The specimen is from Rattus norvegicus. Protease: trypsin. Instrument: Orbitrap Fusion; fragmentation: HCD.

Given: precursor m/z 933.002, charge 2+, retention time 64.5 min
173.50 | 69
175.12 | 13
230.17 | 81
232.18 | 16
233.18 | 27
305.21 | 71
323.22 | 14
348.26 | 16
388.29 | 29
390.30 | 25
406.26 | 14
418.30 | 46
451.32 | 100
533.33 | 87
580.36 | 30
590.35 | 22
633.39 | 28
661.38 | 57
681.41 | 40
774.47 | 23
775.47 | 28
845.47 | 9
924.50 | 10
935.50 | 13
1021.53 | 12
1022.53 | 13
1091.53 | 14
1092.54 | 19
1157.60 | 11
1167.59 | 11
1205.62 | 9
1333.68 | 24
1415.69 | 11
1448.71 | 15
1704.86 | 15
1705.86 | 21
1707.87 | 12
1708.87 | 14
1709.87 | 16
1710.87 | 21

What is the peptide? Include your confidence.
[TMTpro]-LDGALC[Carbamidomethyl]SYTEK[TMTpro]
How sure: confident, 99%

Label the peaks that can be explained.
451.32 is y1; 533.33 is b2; 305.21 is whole tag; 661.38 is b4; 418.30 is b1; 681.41 is y3; 580.36 is y2; 633.39 is a4; 390.30 is a1; 774.47 is b5; 590.35 is b3; 1092.54 is y6 iso1; 1091.53 is y6; 1022.53 is b7 iso1; 1021.53 is b7; 924.50 is parent-NH3^2+

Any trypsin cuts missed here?
Zero.

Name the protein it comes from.
Uridine phosphorylase (Upp1, Q499V1), residues 222 to 232.